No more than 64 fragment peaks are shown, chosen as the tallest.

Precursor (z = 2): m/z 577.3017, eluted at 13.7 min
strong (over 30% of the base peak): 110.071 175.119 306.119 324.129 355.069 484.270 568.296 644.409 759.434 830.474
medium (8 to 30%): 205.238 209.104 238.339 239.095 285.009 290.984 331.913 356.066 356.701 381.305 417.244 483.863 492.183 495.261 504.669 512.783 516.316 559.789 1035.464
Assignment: EGHADKVIER (prob. 0.99)
Share of listed intensity explained: 68%
Cleavages seen: 8 of 9
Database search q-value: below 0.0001
Protein: Monooxygenase (BATR1942_01160, A0ABN3Z619)
Precursor neutral mass: 1152.589 Da
Stretches of unproven order: I8-E9
Fragment matches: 110.07 imm(H); 175.12 y1; 209.10 int(HA); 306.12 b3-H2O; 324.13 b3; 417.24 y3; 484.27 y8²⁺; 492.18 b5-H2O; 512.78 y9²⁺; 516.32 y4; 568.30 precursor-H2O²⁺; 644.41 y5; 759.43 y6; 830.47 y7

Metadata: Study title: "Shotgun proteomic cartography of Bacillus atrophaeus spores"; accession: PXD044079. This sample is of Bacillus atrophaeus ATCC 9372 origin. Experimental condition: strain: ATCC 9372; material: spores; extract: SDS-PAGE single band, trypsin digest. Digestion protease: trypsin. Acquisition instrument: Q Exactive HF.